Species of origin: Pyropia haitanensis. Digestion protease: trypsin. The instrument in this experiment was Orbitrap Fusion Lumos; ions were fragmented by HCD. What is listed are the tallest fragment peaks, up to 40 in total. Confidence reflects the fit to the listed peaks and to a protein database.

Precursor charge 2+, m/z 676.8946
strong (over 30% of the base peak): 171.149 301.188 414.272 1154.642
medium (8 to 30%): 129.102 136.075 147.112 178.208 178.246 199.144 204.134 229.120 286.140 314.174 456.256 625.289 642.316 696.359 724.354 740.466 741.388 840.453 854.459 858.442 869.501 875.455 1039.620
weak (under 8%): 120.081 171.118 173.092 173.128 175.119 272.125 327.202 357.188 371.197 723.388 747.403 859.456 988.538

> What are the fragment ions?
147.112: y1 +K, 204.134: y2 +G, 301.188: y3 +P, 414.272: y4 +L, 740.466: y7 +NLV, 869.501: y8 +E, 1039.620: y10 +GL, 1154.642: y11 +D, 199.144: b2 +VV, 314.174: b3 +D, 371.197: b4 +G, 840.453: b8, 129.102: y1-H2O, 171.149: a2, 272.125: VDG internal, 286.140: DGL internal, 327.202: NLV internal

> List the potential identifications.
{"VVDGLENLVLPGK": "high, 99%"}

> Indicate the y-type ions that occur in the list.
y1, y2, y3, y4, y7, y8, y10 and y11.

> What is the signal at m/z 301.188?
The signal at m/z 301.188 is annotated y3: the last 3 residues (PGK), charge 1+.